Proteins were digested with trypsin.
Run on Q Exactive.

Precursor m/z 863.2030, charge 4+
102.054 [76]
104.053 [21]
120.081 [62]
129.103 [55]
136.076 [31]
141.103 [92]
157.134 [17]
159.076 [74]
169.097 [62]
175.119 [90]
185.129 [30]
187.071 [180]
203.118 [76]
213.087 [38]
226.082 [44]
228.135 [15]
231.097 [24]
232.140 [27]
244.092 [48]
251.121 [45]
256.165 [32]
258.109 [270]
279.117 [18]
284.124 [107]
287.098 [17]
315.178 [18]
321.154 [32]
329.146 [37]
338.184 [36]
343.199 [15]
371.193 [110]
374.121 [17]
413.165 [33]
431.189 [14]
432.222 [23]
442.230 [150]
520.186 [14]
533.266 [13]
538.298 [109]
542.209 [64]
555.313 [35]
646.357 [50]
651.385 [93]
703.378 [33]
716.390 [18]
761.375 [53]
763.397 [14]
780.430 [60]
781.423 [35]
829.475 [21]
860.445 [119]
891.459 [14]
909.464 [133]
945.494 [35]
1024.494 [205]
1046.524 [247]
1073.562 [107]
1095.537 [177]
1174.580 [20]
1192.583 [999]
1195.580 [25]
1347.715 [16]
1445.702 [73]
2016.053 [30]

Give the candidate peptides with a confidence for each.
- DAALALFKDQPFKTELINELPADEEISIYR (0.99)

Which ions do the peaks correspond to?
| m/z | ion |
|---|---|
| 102.054 | immonium E |
| 120.081 | immonium F |
| 136.076 | immonium Y |
| 141.103 | PA-CO internal |
| 157.134 | AL-CO internal |
| 159.076 | a2 |
| 169.097 | PA internal |
| 175.119 | y1 |
| 185.129 | AL internal |
| 187.071 | b2 |
| 213.087 | TE-H2O internal |
| 228.135 | IN internal |
| 231.097 | TE internal |
| 244.092 | DQ internal |
| 256.165 | AAL internal |
| 258.109 | b3 |
| 284.124 | PAD internal |
| 321.154 | y2-NH3 |
| 338.184 | y2 |
| 343.199 | a4 |
| 371.193 | b4 |
| 374.121 | DEE internal |
| 413.165 | PADE internal |
| 442.230 | b5 |
| 538.298 | y4 |
| 542.209 | PADEE internal |
| 555.313 | b6 |
| 651.385 | y5 |
| 763.397 | y6-NH3 |
| 780.430 | y6 |
| 891.459 | y7-H2O |
| 909.464 | y7 |
| 945.494 | b9 |
| 1024.494 | y8 |
| 1073.562 | b10 |
| 1095.537 | y9 |
| 1174.580 | y10-H2O |
| 1192.583 | y10 |
| 2016.053 | b18 |
Another precursor seems to contribute: FMGDNIWVDLTAEGR, 2+, precursor 862.41. Ions: y2 232.140, b2 279.117, y4 432.222, y5 533.266, y7 761.375, y8 860.445, y9 1046.524, y13 1445.702